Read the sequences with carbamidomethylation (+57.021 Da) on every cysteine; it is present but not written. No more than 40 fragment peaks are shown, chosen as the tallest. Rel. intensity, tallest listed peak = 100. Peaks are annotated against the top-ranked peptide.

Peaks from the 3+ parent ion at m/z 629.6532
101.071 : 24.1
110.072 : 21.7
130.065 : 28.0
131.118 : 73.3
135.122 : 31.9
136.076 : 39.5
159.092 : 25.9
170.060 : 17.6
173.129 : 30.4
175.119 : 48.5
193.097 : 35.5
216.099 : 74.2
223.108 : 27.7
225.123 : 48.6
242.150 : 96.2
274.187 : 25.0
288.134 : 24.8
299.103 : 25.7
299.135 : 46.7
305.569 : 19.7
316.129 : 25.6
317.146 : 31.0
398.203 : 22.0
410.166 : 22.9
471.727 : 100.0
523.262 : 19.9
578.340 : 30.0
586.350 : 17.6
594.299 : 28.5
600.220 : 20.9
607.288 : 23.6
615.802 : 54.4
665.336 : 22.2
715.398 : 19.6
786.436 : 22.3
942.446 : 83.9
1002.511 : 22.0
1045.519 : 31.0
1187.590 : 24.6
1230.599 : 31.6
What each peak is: 175.119 is y1 | 274.187 is y2 | 578.340 is y4 | 715.398 is y5 | 786.436 is y6 | 1045.519 is y9 | 523.262 is y9++ | 1230.599 is y11 | 615.802 is y11++ | 665.336 is y12++ | 242.150 is b2 | 607.288 is y11-NH3++ | 225.123 is b2-NH3 | 299.135 is int. SQT-H2O | 317.146 is int. SQT | 101.071 is Q immonium | 110.072 is H immonium
Peptide call: IQSQTVGQGSDAHFR(+0.98)VR, probability 90%
Elemental formula: C79H127N27O27 | Calculated monoisotopic mass: 1885.9395 Da | Precursor mass error: -0.9 ppm | Intensity explained: 42% | Backbone bonds with an ion: 9 of 16 | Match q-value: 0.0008 | Protein match: Titin (Ttn, A2ASS6) | Protein positions: 2090-2106 | Species: Mus musculus | Precursor neutral mass: 1885.938 Da

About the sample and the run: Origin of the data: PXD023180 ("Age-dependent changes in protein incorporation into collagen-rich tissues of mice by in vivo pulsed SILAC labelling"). Source species: Mus musculus. Conditions of this sample: treatment: pulsed SILAC heavy lysine diet. The digest was prepared with trypsin. Fragmentation: HCD.